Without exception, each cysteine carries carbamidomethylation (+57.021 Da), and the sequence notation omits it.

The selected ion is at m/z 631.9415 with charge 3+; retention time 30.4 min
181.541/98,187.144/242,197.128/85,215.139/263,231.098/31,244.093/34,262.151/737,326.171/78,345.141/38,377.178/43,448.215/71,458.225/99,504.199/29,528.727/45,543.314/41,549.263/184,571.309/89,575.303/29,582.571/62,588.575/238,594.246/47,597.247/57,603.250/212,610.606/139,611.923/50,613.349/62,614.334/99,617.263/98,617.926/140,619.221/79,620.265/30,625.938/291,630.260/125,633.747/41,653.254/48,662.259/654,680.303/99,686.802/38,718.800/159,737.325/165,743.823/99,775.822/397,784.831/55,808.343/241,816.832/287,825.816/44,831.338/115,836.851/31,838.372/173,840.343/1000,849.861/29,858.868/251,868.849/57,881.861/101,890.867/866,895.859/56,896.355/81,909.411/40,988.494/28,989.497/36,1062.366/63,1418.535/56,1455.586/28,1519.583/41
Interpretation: not identified
Observed mass: 1892.803 Da

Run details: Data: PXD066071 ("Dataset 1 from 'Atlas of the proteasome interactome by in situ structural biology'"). Source organism: Homo sapiens. Sample details: treatment: in situ SDA crosslinking with UV; fraction: SEC fraction 8. Enzyme: trypsin. Instrument | Orbitrap Eclipse.